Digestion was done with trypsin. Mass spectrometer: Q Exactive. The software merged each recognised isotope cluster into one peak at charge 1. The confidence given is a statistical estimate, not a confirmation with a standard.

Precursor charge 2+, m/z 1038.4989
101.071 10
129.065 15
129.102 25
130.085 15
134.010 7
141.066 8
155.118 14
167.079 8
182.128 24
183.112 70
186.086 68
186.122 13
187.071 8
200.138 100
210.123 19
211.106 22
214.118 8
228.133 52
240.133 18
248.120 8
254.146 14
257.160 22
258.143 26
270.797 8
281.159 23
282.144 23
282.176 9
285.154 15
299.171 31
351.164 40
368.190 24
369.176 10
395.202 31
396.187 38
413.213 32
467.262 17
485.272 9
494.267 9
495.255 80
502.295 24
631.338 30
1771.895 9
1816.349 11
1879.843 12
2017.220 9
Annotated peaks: 502.295 (y4); 631.338 (y5 +E); 228.133 (b2 +QV); 299.171 (b3 +A); 413.213 (b4 +N); 129.102 (y1-H2O); 130.085 (y1-NH3); 257.160 (y2-H2O); 258.143 (y2-NH3); 485.272 (y4-NH3); 210.123 (b2-H2O); 211.106 (b2-NH3); 281.159 (b3-H2O); 282.144 (b3-NH3); 395.202 (b4-H2O); 396.187 (b4-NH3); 494.267 (b5-H2O); 495.255 (b5-NH3); 101.071 (a1); 200.138 (a2); 186.086 (internal AN); 186.122 (internal NV-CO); 187.071 (internal DA); 214.118 (internal NV); 285.154 (internal VAN)
Best hit: QVANVGDADVDTM(+15.99)IENLQK, strong, 90%
Molecular formula: C85H142N24O34S | Share of listed intensity explained: 69% | Observed mass: 2074.983 Da